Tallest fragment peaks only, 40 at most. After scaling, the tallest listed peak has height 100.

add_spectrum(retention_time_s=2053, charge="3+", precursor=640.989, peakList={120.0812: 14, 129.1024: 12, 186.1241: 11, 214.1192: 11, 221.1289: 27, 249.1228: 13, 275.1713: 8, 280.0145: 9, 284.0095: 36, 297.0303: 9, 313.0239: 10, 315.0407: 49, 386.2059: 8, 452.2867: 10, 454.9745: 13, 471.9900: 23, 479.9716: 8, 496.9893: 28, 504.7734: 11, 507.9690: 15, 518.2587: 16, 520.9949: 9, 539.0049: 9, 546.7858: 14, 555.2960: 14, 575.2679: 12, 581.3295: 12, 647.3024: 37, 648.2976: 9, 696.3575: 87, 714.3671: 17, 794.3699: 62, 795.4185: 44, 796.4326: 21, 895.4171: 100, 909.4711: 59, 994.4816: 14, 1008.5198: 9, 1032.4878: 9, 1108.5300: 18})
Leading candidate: KKAAAEDVNVTFEDQQK
Match confidence: good, 90%
Mods: none; Molecular formula: C82H133N23O30; Monoisotopic mass: 1919.9589 Da; Matched intensity: 49%; Protein: Prefoldin subunit 4 (PFDN4, Q9NQP4); Location: 6-22; Protein's organism: Homo sapiens; Precursor neutral mass: 1919.945 Da
Assignments: 275.1713 (y_2), 518.2587 (y_4), 647.3024 (y_5), 794.3699 (y_6), 895.4171 (y_7), 994.4816 (y_8), 1108.5300 (y_9), 129.1024 (b_2 2+), 386.2059 (y_3-NH3), 909.4711 (b_9-H2O), 504.7734 (b_10-H2O 2+), 555.2960 (b_11-H2O 2+), 186.1241 (int. VN-CO), 214.1192 (int. VN), 221.1289 (int. TF-CO), 249.1228 (int. TF), 120.0812 (imm. F)

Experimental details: Sample: Homo sapiens. Spectra were acquired by HCD fragmentation.